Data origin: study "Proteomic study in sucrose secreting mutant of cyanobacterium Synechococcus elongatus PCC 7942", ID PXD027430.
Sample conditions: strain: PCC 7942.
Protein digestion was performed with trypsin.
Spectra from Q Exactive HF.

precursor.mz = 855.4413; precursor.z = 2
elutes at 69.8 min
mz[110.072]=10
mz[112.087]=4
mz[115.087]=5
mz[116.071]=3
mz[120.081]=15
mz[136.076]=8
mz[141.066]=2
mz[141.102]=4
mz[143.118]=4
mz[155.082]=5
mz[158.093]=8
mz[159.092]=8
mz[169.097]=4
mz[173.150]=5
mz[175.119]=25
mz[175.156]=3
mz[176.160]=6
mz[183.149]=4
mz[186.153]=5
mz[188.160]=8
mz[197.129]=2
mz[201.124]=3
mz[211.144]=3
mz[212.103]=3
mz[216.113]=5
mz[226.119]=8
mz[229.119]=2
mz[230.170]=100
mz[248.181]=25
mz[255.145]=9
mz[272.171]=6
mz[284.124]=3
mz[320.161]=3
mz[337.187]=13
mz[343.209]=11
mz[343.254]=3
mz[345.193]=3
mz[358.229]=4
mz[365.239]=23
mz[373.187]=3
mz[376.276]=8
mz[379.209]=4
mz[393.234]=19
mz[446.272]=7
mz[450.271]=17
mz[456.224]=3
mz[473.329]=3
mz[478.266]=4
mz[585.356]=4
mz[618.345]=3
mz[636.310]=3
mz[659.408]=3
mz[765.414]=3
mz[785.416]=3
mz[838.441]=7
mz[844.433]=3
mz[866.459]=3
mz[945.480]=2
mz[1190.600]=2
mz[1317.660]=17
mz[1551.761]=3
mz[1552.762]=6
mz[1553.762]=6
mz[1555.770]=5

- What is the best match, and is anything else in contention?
  - (+229.16)-YPGAFTWSVEAPR [90%]

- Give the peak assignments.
  175.119 is y1, 272.171 is y2, 343.209 is y3, 844.433 is y7, 945.480 is y8, 1317.660 is y12, 393.234 is b1, 618.345 is b4, 765.414 is b5, 866.459 is b6, 158.093 is y1-NH3, 255.145 is y2-NH3, 365.239 is a1, 226.119 is internal PGA, 320.161 is internal AFT, 373.187 is internal WSV, 112.087 is immonium R-NH3, 120.081 is immonium F, 136.076 is immonium Y, 159.092 is immonium W, 230.170 is tag ion

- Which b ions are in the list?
  b1, b4, b5 and b6.

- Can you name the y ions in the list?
  y1, y2, y3, y7, y8 and y12.

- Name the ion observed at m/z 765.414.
  Peak m/z 765.414 -> b5: the first 5 residues (YPGAF), charge 1+.